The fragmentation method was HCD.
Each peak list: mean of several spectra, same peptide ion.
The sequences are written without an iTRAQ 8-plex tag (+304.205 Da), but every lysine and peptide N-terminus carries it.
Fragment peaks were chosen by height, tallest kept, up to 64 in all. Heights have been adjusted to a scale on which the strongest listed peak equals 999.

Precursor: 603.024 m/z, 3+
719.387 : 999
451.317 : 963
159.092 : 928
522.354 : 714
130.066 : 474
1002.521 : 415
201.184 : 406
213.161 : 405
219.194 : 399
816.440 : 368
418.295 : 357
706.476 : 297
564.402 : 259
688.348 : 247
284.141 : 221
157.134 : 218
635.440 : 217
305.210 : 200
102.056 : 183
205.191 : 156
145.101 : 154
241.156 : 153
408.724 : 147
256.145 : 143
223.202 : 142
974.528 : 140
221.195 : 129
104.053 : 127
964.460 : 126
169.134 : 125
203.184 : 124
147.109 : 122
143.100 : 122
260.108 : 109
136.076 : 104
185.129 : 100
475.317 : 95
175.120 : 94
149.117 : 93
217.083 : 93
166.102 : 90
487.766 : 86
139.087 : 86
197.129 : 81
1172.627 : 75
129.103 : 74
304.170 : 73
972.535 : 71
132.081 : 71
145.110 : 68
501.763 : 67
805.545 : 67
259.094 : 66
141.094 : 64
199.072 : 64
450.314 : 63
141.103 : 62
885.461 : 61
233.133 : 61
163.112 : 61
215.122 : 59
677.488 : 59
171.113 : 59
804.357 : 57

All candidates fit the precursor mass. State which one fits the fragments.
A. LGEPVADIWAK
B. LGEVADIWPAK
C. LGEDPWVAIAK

The peptide is LGEDPWVAIAK (C). Matched b and y ion counts: 4 for A, 4 for B and 11 for C.

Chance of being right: 99%
Annotated peaks: immonium E = 102.056; int. AI-CO = 157.134; immonium W = 159.092; int. VA = 171.113; int. AI = 185.129; int. PW-CO = 256.145; int. PW = 284.141; cleaved tag = 305.210; b1 = 418.295; y1 = 451.317; b2 = 475.317; y2 = 522.354; y3 = 635.440; y4 = 706.476; b4 = 719.387; y5 = 805.545; b5 = 816.440; a6 = 974.528; b6 = 1002.521; b8 = 1172.627